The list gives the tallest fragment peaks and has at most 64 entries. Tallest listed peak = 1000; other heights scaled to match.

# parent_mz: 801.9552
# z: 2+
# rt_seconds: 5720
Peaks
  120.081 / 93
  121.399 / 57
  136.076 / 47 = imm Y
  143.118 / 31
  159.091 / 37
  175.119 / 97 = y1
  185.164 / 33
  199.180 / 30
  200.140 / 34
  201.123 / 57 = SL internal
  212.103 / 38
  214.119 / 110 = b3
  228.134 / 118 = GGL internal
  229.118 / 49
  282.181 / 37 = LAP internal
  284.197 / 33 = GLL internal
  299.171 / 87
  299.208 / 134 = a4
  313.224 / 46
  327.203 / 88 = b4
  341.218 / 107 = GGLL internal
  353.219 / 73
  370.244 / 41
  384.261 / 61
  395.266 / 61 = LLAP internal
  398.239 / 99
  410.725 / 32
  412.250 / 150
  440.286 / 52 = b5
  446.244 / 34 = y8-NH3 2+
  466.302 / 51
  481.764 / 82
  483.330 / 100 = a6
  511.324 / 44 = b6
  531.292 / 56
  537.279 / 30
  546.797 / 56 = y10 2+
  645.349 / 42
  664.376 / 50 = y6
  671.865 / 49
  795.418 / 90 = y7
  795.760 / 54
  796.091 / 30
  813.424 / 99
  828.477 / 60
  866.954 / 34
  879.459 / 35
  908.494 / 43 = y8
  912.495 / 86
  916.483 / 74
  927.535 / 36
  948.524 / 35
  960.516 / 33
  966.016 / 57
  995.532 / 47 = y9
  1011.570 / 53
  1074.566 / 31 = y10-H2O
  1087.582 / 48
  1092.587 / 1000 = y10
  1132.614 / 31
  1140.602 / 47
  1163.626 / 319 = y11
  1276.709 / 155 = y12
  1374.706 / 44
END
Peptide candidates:
- VGGLLAPSLMGYVVAR [99%]
Mods: none | Elemental formula: C73H123N19O19S | Theoretical neutral mass: 1601.8963 Da | Precursor mass error: -0.3 ppm | Matched intensity: 57% | Bonds covered: 9 of 15 | Protein: Major facilitator superfamily MFS_1 (Pden_1992, A1B3J0) | Neutral mass: 1601.896 Da

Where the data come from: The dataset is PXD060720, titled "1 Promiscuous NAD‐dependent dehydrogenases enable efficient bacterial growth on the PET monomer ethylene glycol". Sample source (organism): Paracoccus denitrificans SD1. Recorded for this sample: material: cells. Cleaved with trypsin. The spectra come from Orbitrap Exploris 480, and fragmentation was by HCD.